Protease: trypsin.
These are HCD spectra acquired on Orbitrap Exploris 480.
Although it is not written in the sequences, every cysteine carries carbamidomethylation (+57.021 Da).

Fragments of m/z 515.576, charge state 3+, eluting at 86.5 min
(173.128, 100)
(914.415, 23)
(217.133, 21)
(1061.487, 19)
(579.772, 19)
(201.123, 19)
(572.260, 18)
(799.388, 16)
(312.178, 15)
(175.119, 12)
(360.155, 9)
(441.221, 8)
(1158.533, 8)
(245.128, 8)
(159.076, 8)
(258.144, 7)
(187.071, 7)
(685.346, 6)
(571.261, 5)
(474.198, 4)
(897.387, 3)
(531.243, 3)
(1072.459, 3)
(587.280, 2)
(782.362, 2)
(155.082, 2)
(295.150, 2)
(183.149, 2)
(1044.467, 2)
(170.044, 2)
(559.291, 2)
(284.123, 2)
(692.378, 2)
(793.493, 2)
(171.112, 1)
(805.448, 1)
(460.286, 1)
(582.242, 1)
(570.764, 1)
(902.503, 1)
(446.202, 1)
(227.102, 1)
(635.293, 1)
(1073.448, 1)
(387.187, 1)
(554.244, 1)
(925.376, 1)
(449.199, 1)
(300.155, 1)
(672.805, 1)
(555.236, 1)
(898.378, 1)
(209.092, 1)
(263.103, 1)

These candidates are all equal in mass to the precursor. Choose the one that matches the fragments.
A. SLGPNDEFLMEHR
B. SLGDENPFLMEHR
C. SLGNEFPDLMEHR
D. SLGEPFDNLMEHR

D
In terms of matched b and y ions, the counts are 8 for A, 8 for B, 9 for C and 15 for D.

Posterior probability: 0.99
Peak assignments: 175.119 y1+; 312.178 y2+; 441.221 y3+; 572.260 y4+; 685.346 y5+; 799.388 y6+; 914.415 y7+; 1061.487 y8+; 531.243 y8++; 1158.533 y9+; 579.772 y9++; 672.805 y11++; 201.123 b2+; 258.144 b3+; 387.187 b4+; 295.150 y2-NH3+; 555.236 y4-NH3+; 782.362 y6-NH3+; 897.387 y7-NH3+; 449.199 y7-NH3++; 570.764 y9-H2O++; 571.261 y9-NH3++; 635.293 y10-H2O++; 173.128 a2+; 159.076 int GE-CO; 171.112 int LG; 187.071 int GE; 209.092 int EP-H2O; 217.133 int PF-CO; 227.102 int EP; 245.128 int PF; 263.103 int FD; 284.123 int GEP; 300.155 int LGE; 360.155 int PFD; 474.198 int PFDN; 587.280 int PFDNL